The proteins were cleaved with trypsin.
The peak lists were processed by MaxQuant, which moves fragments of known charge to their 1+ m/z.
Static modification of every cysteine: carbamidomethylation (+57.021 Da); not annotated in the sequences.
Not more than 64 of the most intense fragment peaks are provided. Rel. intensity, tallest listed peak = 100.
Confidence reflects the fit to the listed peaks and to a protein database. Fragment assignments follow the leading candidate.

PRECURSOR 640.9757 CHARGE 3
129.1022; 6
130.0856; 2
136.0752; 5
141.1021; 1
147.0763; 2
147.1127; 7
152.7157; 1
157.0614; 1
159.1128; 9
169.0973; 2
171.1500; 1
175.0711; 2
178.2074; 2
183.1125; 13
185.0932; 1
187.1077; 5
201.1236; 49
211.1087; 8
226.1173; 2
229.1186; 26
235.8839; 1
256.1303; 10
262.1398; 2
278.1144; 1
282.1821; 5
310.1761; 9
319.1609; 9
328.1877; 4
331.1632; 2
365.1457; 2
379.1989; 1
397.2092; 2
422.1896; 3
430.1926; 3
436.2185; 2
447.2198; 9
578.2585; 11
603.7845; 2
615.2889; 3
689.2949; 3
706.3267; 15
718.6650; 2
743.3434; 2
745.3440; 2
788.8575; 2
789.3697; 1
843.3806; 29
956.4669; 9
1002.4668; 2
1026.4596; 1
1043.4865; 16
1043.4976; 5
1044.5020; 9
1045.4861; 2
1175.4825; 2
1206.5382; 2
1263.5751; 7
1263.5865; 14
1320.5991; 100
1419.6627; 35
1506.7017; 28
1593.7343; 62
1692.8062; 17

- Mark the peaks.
  y(1): 147.1127
y(2): 262.1398
y(3): 319.1609
y(4): 447.2198
y(5): 578.2585
y(6): 706.3267
y(7): 843.3806
y(7)++: 422.1896
y(8): 956.4669
y(9): 1043.4976
y(10): 1206.5382
y(10)++: 603.7845
y(11): 1263.5751
y(12): 1320.5991
y(13): 1419.6627
y(14): 1506.7017
y(15): 1593.7343
y(16): 1692.8062
b(2): 229.1186
b(3): 328.1877
y(1)-H2O: 129.1022
y(1)-NH3: 130.0856
y(4)-NH3: 430.1926
y(6)-NH3: 689.2949
y(9)-NH3: 1026.4596
y(14)-NH3++: 745.3440
y(15)-NH3++: 788.8575
b(2)-H2O: 211.1087
b(3)-H2O: 310.1761
b(4)-H2O: 397.2092
a(2): 201.1236
int. SS-CO: 147.0763
int. SS-H2O: 157.0614
int. VS-CO: 159.1128
int. VS-H2O: 169.0973
int. SS: 175.0711
int. VS: 187.1077
int. GGY: 278.1144
int. SSVG: 331.1632
int. GGYS: 365.1457
immonium Y: 136.0752

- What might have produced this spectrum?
  EVVSSVGGYSLHQMQGDK (confidence 0.99)

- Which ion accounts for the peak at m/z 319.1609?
  The m/z 319.1609 peak is y(3), meaning the last 3 residues (GDK), charge 1+.

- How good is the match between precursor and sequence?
  Calculated m/z: 640.9755; error: +0.3 ppm.

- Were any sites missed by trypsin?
  Count: 0.

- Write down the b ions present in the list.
  b2 and b3.